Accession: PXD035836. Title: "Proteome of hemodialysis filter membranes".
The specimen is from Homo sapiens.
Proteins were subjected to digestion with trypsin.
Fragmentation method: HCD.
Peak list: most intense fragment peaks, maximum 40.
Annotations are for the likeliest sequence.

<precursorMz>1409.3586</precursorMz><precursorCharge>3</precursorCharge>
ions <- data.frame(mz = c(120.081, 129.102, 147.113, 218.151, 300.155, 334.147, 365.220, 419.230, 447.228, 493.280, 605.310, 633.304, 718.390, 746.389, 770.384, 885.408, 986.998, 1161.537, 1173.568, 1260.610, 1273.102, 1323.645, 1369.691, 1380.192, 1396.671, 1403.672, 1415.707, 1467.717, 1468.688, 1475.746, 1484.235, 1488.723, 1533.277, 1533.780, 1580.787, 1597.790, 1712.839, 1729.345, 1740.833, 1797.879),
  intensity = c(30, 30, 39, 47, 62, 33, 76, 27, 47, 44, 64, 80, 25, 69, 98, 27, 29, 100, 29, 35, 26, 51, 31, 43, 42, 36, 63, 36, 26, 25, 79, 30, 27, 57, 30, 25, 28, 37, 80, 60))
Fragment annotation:
y1	147.113
y2	218.151
y3	365.220
y4	493.280
y6	770.384
y7	885.408
y9	1161.537
y12	1488.723
y20(2+)	1173.568
y22(2+)	1273.102
y23(2+)	1323.645
y24(2+)	1380.192
y25(2+)	1415.707
y26(2+)	1484.235
y28(2+)	1597.790
y31(2+)	1740.833
b3	300.155
b4	447.228
b5	633.304
b6	746.389
b12	1396.671
b13	1467.717
b14	1580.787
b25(2+)	1369.691
b27(2+)	1475.746
b28(2+)	1533.277
y1-H2O	129.102
a4	419.230
a5	605.310
a6	718.390
precursor-NH3(3+)	1403.672
imm F	120.081
b28(2+) isotope	1533.780
Best match: LGEFWLGNDNIHALTAQGTSELRVDLVDFEDNYQFAK
Posterior probability: 99%
PTMs: none | Chemical formula: C190H281N49O61 | Calculated mass: 4225.0393 Da | Share of listed intensity explained: 86% | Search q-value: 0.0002 | Protein's organism: Homo sapiens | Order not fixed by the main ion series: L1-E3, G7-D9, N10-I11, A16-Q17, G18-D25, L26-V27, F29-E30, N32-Y33